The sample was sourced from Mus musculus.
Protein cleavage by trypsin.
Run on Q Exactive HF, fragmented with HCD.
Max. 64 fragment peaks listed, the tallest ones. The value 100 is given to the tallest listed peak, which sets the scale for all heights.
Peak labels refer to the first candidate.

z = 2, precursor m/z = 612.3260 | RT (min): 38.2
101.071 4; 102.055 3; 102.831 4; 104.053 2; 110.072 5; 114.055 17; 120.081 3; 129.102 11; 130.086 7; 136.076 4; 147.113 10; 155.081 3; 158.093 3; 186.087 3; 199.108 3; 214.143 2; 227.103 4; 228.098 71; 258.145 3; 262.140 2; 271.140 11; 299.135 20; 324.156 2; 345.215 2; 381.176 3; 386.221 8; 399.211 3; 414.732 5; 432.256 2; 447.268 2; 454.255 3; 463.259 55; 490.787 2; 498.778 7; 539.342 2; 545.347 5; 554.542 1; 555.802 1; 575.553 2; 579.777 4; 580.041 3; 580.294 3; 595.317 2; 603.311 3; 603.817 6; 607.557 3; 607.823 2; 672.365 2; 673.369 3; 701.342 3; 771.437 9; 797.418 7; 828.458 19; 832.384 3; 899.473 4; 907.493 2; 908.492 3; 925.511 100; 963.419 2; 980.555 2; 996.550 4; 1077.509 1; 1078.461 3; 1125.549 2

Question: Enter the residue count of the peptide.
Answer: Residues: 11.

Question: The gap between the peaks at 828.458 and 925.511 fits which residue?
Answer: The separation is 97.053, consistent with proline (P) at residue mass 97.053.

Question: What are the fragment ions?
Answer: 147.113: y1, 432.256: y3, 771.437: y6, 386.221: y6^2+, 828.458: y7, 414.732: y7^2+, 925.511: y8, 463.259: y8^2+, 996.550: y9, 498.778: y9^2+, 555.802: y10^2+, 114.055: b1, 228.098: b2, 299.135: b3, 129.102: y1-H2O, 130.086: y1-NH3, 258.145: y2-H2O, 907.493: y8-H2O, 908.492: y8-NH3, 454.255: y8-H2O^2+, 271.140: a3, 155.081: int. PG, 158.093: int. NA-CO, 186.087: int. NA, 199.108: int. PE-CO, 227.103: int. PE, 381.176: int. PGPE, 102.055: E immonium

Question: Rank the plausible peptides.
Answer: (ac)-ANAPGPEIREK 0.99